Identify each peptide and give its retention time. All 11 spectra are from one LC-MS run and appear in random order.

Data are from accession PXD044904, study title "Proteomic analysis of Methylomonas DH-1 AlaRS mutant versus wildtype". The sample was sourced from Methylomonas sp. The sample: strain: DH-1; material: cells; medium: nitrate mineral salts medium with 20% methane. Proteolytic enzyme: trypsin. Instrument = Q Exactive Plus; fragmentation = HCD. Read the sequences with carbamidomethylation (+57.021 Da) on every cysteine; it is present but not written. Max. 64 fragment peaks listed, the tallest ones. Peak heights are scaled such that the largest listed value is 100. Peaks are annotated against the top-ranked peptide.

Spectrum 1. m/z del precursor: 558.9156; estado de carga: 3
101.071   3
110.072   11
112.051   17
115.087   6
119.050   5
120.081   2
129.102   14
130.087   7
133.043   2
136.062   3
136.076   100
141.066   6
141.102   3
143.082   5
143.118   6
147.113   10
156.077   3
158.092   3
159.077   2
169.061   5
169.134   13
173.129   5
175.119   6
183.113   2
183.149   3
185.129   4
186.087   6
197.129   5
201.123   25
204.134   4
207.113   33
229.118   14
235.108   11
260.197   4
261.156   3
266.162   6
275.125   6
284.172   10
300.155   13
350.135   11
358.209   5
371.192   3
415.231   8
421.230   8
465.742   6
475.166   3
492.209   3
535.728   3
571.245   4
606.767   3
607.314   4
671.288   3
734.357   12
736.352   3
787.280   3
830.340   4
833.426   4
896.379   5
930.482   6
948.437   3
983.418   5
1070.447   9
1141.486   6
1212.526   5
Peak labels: {"y1 +K": 147.113, "y2 +H": 284.172, "y3 +H": 421.230, "y4 +W": 607.314, "y5 +E": 736.352, "y6 +C": 896.379, "y7 +S": 983.418, "y7²⁺": 492.209, "y8 +S": 1070.447, "y8²⁺": 535.728, "y9 +A": 1141.486, "y9²⁺": 571.245, "y10 +A": 1212.526, "y10²⁺": 606.767, "b2 +YA": 235.108, "b3 +D": 350.135, "y1-H2O": 129.102, "y1-NH3": 130.087, "y2-H2O": 266.162, "a2": 207.113, "int. AA-CO": 115.087, "int. AS-H2O": 141.066, "int. AA": 143.082, "int. AS": 159.077, "int. IA": 185.129, "int. DI-CO": 201.123, "int. DI": 229.118, "int. HH": 275.125, "int. ADI": 300.155, "int. ADIA": 371.192, "immonium H": 110.072, "immonium C(cam)": 133.043, "immonium Y": 136.076}
Ranked matches:
  YADIAASSCEWHHK, confident
RT (min): 17.4

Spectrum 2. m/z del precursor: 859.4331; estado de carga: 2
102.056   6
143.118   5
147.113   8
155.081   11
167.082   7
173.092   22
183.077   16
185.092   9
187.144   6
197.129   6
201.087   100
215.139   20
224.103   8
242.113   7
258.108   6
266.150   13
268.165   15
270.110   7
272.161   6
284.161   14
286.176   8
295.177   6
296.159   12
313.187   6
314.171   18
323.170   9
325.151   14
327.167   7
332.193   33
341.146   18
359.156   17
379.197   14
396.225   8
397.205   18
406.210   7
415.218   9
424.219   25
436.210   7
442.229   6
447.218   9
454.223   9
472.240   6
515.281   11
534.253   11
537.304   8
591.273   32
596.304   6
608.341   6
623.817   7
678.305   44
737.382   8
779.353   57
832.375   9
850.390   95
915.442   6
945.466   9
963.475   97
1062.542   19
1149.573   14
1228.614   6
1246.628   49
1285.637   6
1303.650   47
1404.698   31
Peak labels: {"y1 +K": 147.113, "y3 +GQ": 332.193, "y4 +D": 447.218, "y5 +S": 534.253, "y6 +G": 591.273, "y7 +S": 678.305, "y8 +T": 779.353, "y9 +A": 850.390, "y10 +I": 963.475, "y11 +V": 1062.542, "y12 +S": 1149.573, "y13 +P": 1246.628, "y13²⁺": 623.817, "y14 +G": 1303.650, "y15 +T": 1404.698, "b2 +EA": 201.087, "b3 +I": 314.171, "b4 +T": 415.218, "b5 +G": 472.240, "y9-H2O": 832.375, "y10-H2O": 945.466, "y13-H2O": 1228.614, "y14-H2O": 1285.637, "b2-H2O": 183.077, "b3-H2O": 296.159, "b4-H2O": 397.205, "b8-H2O": 737.382, "a1": 102.056, "a2": 173.092, "a3": 286.176, "int. GP": 155.081, "int. PS-H2O": 167.082, "int. PS": 185.092, "int. IT-CO": 187.144, "int. IT-H2O": 197.129, "int. IT": 215.139, "int. GPS-H2O": 224.103, "int. GPS": 242.113, "int. PSV-H2O": 266.150, "int. ITG": 272.161, "int. PSV": 284.161}
Ranked matches:
  EAITGPSVIATSGSDGQK, confident
RT (min): 22.8

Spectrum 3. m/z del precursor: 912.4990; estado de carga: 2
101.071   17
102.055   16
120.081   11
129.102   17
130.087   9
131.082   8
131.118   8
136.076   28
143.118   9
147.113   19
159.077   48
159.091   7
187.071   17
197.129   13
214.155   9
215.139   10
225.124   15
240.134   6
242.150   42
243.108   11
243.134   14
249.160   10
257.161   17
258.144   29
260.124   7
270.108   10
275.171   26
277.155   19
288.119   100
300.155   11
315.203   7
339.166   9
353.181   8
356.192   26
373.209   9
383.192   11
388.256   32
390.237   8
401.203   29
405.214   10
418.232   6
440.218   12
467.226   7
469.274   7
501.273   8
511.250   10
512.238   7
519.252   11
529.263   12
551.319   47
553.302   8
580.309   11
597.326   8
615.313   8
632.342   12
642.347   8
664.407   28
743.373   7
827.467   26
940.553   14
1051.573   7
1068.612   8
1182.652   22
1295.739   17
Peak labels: {"y1 +K": 147.113, "y2 +Q": 275.171, "y3 +L": 388.256, "y4 +Y": 551.319, "y5 +L": 664.407, "y6 +Y": 827.467, "y7 +L": 940.553, "y8 +Q": 1068.612, "y9 +N": 1182.652, "y10 +L": 1295.739, "b2 +TG": 159.077, "b3 +E": 288.119, "b4 +L": 401.203, "b5 +Q": 529.263, "b6 +L": 642.347, "y1-H2O": 129.102, "y1-NH3": 130.087, "y2-H2O": 257.161, "y2-NH3": 258.144, "b3-H2O": 270.108, "b4-H2O": 383.192, "b5-H2O": 511.250, "b5-NH3": 512.238, "a2": 131.082, "a3": 260.124, "a4": 373.209, "int. GE": 187.071, "int. LQ-CO": 214.155, "int. EL-CO": 215.139, "int. EL-H2O": 225.124, "int. LQ": 242.150, "int. NQ": 243.108, "int. EL": 243.134, "int. LY-CO": 249.160, "int. LY": 277.155, "int. GEL": 300.155, "int. QLN": 356.192, "int. LYL": 390.237, "int. QLY": 405.214, "int. YLY": 440.218, "int. LQLN": 469.274, "int. LYLY": 553.302, "immonium Q": 101.071, "immonium E": 102.055, "immonium Y": 136.076}
Ranked matches:
  TGELQLNQLYLYLQK, confident
RT (min): 44.2

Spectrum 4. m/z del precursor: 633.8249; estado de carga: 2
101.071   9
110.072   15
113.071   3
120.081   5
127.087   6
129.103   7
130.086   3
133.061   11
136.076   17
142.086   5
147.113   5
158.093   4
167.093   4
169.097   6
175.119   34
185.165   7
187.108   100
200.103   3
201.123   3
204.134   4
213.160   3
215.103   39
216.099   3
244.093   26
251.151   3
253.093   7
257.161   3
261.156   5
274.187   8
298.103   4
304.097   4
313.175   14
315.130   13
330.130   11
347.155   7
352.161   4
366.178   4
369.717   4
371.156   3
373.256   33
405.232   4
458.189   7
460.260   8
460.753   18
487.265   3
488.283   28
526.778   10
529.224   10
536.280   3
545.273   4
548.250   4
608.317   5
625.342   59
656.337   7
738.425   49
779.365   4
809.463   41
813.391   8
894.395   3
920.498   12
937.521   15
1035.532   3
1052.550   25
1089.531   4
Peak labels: {"y1 +R": 175.119, "y2 +V": 274.187, "y3 +V": 373.256, "y4 +D": 488.283, "y5 +H": 625.342, "y5²⁺": 313.175, "y6 +L": 738.425, "y6²⁺": 369.717, "y7 +A": 809.463, "y7²⁺": 405.232, "y8 +Q": 937.521, "y9 +D": 1052.550, "y9²⁺": 526.778, "b2 +DV": 215.103, "b3 +D": 330.130, "b4 +Q": 458.189, "b5 +A": 529.224, "b7 +LH": 779.365, "b8 +D": 894.395, "y1-NH3": 158.093, "y2-NH3": 257.161, "y5-NH3": 608.317, "y8-NH3": 920.498, "y8-H2O²⁺": 460.260, "y8-NH3²⁺": 460.753, "a2": 187.108, "int. QA": 200.103, "int. DQ-CO": 216.099, "int. DQ": 244.093, "int. LH": 251.151, "int. HD": 253.093, "int. DQA": 315.130, "int. HDV": 352.161, "int. LHD": 366.178, "immonium Q": 101.071, "immonium H": 110.072}
Ranked matches:
  DVDQALHDVVR, confident
RT (min): 23.8

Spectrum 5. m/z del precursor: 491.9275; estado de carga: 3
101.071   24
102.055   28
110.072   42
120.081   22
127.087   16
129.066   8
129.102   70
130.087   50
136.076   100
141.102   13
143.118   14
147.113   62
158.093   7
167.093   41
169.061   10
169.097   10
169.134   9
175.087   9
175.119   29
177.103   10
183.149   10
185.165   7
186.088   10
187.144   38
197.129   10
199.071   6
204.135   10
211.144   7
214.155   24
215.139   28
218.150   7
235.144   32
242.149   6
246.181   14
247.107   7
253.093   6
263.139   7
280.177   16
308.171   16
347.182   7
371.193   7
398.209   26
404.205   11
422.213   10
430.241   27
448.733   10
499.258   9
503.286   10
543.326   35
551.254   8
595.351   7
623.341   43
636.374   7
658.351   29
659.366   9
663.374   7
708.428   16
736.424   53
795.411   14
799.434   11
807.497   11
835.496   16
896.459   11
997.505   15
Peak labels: {"y1 +R": 175.119, "y4 +PSA": 430.241, "y5 +L": 543.326, "y6 +D": 658.351, "y7 +H": 795.411, "y7²⁺": 398.209, "y8 +T": 896.459, "y8²⁺": 448.733, "y9 +T": 997.505, "y9²⁺": 499.258, "b2 +VY": 263.139, "y1-NH3": 158.093, "a2": 235.144, "immonium H": 110.072, "immonium Y": 136.076}
Ranked matches:
  VYTITTHDLPSAR, confident
RT (min): 20.9

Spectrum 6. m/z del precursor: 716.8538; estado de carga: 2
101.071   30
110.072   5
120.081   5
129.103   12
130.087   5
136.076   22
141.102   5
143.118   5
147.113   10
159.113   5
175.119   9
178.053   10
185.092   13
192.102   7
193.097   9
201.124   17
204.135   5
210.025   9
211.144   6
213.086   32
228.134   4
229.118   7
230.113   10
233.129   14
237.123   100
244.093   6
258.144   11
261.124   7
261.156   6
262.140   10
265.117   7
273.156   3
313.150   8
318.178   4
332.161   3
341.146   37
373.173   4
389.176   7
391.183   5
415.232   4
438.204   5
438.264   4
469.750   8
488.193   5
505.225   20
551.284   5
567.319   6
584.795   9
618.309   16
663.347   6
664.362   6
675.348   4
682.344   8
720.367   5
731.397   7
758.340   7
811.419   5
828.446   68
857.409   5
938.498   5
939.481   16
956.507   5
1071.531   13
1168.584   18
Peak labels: {"y1 +K": 147.113, "y2 +D": 262.140, "y3 +E": 391.183, "y4 +N": 505.225, "y5 +L": 618.309, "y6 +L": 731.397, "y7 +P": 828.446, "y8 +Q": 956.507, "y9 +D": 1071.531, "y10 +P": 1168.584, "y10²⁺": 584.795, "b2 +TY": 265.117, "y1-H2O": 129.103, "y1-NH3": 130.087, "y3-H2O": 373.173, "y7-NH3": 811.419, "y8-H2O": 938.498, "y8-NH3": 939.481, "y8-H2O²⁺": 469.750, "a2": 237.123, "int. PD-CO": 185.092, "int. PL": 211.144, "int. PD": 213.086, "int. LN": 228.134, "int. YP-CO": 233.129, "int. DQ": 244.093, "int. YP": 261.124, "int. PDQ": 341.146, "int. PDQPL": 551.284, "int. PDQPLL": 664.362, "int. PLLNED": 682.344, "immonium Q": 101.071, "immonium Y": 136.076}
Ranked matches:
  TYPDQPLLNEDK, confident
RT (min): 23.0

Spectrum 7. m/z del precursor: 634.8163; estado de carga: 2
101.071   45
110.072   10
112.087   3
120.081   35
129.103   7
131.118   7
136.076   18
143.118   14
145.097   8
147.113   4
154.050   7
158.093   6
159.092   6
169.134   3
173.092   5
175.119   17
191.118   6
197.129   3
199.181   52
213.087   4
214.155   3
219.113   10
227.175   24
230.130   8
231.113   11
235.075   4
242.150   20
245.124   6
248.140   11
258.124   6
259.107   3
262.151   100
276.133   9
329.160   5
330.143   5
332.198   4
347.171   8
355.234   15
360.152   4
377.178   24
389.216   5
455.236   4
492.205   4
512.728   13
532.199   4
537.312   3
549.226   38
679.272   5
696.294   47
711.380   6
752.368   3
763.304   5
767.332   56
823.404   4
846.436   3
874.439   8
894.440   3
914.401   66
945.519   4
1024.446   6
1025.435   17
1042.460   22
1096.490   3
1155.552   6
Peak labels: {"y1 +R": 175.119, "y2 +S": 262.151, "y3 +D": 377.178, "y4 +D": 492.205, "y5 +G": 549.226, "y6 +F": 696.294, "y7 +A": 767.332, "y8 +F": 914.401, "y9 +Q": 1042.460, "y10 +L": 1155.552, "b2 +IL": 227.175, "b3 +Q": 355.234, "y1-NH3": 158.093, "y2-NH3": 245.124, "y3-NH3": 360.152, "y5-NH3": 532.199, "y6-NH3": 679.272, "y9-H2O": 1024.446, "y9-NH3": 1025.435, "y9-H2O²⁺": 512.728, "b8-H2O": 874.439, "a2": 199.181, "int. FA-CO": 191.118, "int. LQ-CO": 214.155, "int. FA": 219.113, "int. LQ": 242.150, "int. QF-CO": 248.140, "int. QF": 276.133, "int. QFA": 347.171, "int. LQF": 389.216, "immonium Q": 101.071, "immonium R-NH3": 112.087, "immonium F": 120.081}
Ranked matches:
  ILQFAFGDDSR, confident
RT (min): 33.9

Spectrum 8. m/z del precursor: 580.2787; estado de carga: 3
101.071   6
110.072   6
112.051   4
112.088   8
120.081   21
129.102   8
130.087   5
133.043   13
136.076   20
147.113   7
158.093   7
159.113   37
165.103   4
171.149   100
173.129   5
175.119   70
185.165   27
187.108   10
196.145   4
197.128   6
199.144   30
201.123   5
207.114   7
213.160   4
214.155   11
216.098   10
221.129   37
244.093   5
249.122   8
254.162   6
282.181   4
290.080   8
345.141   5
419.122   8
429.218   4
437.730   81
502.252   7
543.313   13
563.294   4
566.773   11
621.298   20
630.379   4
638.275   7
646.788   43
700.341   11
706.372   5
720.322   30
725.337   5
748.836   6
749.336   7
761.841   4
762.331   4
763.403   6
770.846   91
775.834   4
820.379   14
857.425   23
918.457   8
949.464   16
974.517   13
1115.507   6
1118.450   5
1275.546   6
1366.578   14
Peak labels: {"y1 +R": 175.119, "y5": 621.298, "y7²⁺ +PR": 437.730, "y8²⁺ +E": 502.252, "y9²⁺ +E": 566.773, "y10²⁺ +C": 646.788, "y11²⁺ +F": 720.322, "y12²⁺ +T": 770.846, "y13²⁺ +V": 820.379, "b2 +VV": 199.144, "y1-NH3": 158.093, "y7-NH3": 857.425, "y7-NH3²⁺": 429.218, "y9-NH3": 1115.507, "y10-NH3": 1275.546, "y10-NH3²⁺": 638.275, "y12-H2O²⁺": 761.841, "y12-NH3²⁺": 762.331, "b3-H2O": 282.181, "a2": 171.149, "int. VT-CO": 173.129, "int. VT": 201.123, "int. TF-CO": 221.129, "int. TF": 249.122, "int. PR": 254.162, "int. CE": 290.080, "int. CEE": 419.122, "int. PRPAYD": 700.341, "immonium R-NH3": 112.088, "immonium F": 120.081, "immonium C(cam)": 133.043, "immonium Y": 136.076}
Ranked matches:
  VVTFCEEPRPAYDR, confident
RT (min): 20.1

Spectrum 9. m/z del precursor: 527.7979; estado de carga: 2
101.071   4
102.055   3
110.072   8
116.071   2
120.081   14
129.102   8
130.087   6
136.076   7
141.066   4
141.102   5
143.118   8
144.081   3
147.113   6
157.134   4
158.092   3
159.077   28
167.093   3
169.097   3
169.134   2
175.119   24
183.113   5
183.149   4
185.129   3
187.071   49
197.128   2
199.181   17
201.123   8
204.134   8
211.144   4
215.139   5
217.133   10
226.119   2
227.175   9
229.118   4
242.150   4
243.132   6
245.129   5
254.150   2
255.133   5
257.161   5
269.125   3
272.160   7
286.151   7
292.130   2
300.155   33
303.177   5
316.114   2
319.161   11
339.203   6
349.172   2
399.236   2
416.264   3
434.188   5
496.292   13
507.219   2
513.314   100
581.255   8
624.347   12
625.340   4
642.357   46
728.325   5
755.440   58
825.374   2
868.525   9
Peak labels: {"y1 +R": 175.119, "y2 +Q": 303.177, "y3 +L": 416.264, "y4 +P": 513.314, "y4²⁺": 257.161, "y5 +E": 642.357, "y6 +L": 755.440, "y7 +L": 868.525, "b2 +DA": 187.071, "b3 +L": 300.155, "y1-NH3": 158.092, "y2-NH3": 286.151, "y3-NH3": 399.236, "y4-NH3": 496.292, "y5-H2O": 624.347, "a2": 159.077, "a3": 272.160, "int. AL-CO": 157.134, "int. PL-CO": 183.149, "int. AL": 185.129, "int. LL-CO": 199.181, "int. PL": 211.144, "int. LE-CO": 215.139, "int. LL": 227.175, "int. LQ": 242.150, "int. LE": 243.132, "int. PLQ": 339.203, "immonium Q": 101.071, "immonium E": 102.055}
Ranked matches:
  DALLEPLQR, confident
RT (min): 29.3

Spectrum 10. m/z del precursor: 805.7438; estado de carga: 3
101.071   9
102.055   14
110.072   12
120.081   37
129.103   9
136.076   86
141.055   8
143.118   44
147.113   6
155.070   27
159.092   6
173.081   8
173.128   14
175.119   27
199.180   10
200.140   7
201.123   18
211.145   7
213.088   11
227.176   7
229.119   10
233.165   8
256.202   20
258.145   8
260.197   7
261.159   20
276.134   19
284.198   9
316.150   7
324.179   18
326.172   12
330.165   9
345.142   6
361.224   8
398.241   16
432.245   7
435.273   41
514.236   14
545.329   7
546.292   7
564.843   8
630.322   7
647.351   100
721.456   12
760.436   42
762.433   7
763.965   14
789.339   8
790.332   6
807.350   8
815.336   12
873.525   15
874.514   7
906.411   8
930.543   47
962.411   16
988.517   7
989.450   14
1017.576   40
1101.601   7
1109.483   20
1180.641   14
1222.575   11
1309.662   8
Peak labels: {"y1 +R": 175.119, "y3 +LF": 435.273, "y5 +PD": 647.351, "y5²⁺": 324.179, "y6 +L": 760.436, "y7 +I": 873.525, "y8 +G": 930.543, "y9 +S": 1017.576, "y10 +Y": 1180.641, "y11 +E": 1309.662, "b2 +LS": 201.123, "b3 +D": 316.150, "b7": 807.350, "b8 +V": 906.411, "y5-NH3": 630.322, "b7-H2O": 789.339, "b7-NH3": 790.332, "b9-H2O": 989.450, "a2": 173.128, "int. IL-CO": 199.180, "int. LP": 211.145, "int. PD": 213.088, "int. IL": 227.176, "int. EV": 229.119, "int. LF-CO": 233.165, "int. SGI": 258.145, "int. LF": 261.159, "int. GIL": 284.198, "int. LPD": 326.172, "int. EVT": 330.165, "int. SQE": 345.142, "immonium Q": 101.071, "immonium E": 102.055, "immonium F": 120.081, "immonium Y": 136.076}
Ranked matches:
  LSDFSQEVTVEYSGILPDLFR, confident
RT (min): 55.4

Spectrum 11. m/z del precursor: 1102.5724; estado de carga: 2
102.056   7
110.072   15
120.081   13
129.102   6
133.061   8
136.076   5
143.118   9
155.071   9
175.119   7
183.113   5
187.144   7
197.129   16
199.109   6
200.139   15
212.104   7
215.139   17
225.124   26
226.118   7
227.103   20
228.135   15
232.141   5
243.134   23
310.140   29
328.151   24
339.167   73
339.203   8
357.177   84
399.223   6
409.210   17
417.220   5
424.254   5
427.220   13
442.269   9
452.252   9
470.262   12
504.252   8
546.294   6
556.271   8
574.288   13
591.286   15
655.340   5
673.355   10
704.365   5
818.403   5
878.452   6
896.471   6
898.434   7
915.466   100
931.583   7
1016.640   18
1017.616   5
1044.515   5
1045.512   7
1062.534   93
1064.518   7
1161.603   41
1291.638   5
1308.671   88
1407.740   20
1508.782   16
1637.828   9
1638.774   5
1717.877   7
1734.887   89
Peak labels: {"y1 +R": 175.119, "y2 +G": 232.141, "y4 +AN": 417.220, "y5 +S": 504.252, "y6 +S": 591.286, "y7 +L": 704.365, "y9 +PN": 915.466, "y10 +F": 1062.534, "y11 +V": 1161.603, "y12 +F": 1308.671, "y13 +V": 1407.740, "y14 +T": 1508.782, "y15 +E": 1637.828, "y16 +P": 1734.887, "b2 +EL": 243.134, "b3 +N": 357.177, "b4 +L": 470.262, "b8": 896.471, "y9-NH3": 898.434, "y10-H2O": 1044.515, "y10-NH3": 1045.512, "y12-NH3": 1291.638, "b2-H2O": 225.124, "b3-H2O": 339.167, "b4-H2O": 452.252, "a1": 102.056, "a2": 215.139, "a4": 442.269, "int. PE-CO": 199.109, "int. LN-CO": 200.139, "int. PN": 212.104, "int. PE": 227.103, "int. LN": 228.135, "int. PET-H2O": 310.140, "int. PET": 328.151, "int. PETV": 427.220, "int. PETVF": 574.288, "int. PETVFV": 673.355, "immonium F": 120.081}
Ranked matches:
  ELNLPETVFVFPNLSSANGR, confident
RT (min): 51.1